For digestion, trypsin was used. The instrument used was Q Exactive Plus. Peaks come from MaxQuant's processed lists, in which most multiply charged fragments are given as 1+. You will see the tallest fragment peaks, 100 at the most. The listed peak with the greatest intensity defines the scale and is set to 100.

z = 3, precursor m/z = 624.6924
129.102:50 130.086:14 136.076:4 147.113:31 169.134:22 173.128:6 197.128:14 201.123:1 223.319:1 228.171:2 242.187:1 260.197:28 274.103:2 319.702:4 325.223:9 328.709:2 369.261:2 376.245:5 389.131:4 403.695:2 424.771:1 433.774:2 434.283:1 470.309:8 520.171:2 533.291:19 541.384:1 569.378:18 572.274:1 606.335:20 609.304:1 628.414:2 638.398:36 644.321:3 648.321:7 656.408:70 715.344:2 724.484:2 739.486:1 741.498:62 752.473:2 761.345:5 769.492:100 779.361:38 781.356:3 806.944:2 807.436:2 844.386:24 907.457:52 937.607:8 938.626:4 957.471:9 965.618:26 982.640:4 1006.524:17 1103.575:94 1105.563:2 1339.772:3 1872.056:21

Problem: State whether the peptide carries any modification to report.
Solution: No reportable modification.

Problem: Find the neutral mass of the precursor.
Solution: 1871.055 Da [(m/z − 1.00728) × 3].

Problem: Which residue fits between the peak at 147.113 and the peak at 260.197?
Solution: The gap equals 113.084 and corresponds to leucine or isoleucine (L/I), which has a residue mass of 113.084.

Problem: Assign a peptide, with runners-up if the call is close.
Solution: RVLTVSIPVKMDSGEIK - 99%

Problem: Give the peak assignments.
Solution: 129.102: y1-H2O, 130.086: y1-NH3, 147.113: y1, 169.134: internal-PV-CO, 173.128: internal-TV-CO, 197.128: internal-PV, 201.123: internal-TV, 228.171: internal-VK, 242.187: y2-H2O, 260.197: y2, 274.103: internal-SGE, 319.702: b6-H2O 2+, 325.223: internal-PVK, 328.709: b6 2+, 369.261: b3, 376.245: b7-H2O 2+, 389.131: internal-DSGE, 424.771: b8-H2O 2+, 433.774: b8 2+, 470.309: b4, 533.291: y5, 541.384: a5, 569.378: b5, 628.414: a6, 638.398: b6-H2O, 648.321: y6, 656.408: b6, 741.498: a7, 752.473: b7-NH3, 761.345: y7-H2O, 769.492: b7, 779.361: y7, 806.944: b15 2+, 907.457: y8, 965.618: b9, 1006.524: y9, 1103.575: y10, 1339.772: b12, 1872.056: precursor

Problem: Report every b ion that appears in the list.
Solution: b3, b4, b5, b6, b7, b8, b9, b12 and b15.

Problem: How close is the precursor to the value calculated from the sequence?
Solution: Theoretical m/z = 624.6923, thus error = +0.2 ppm.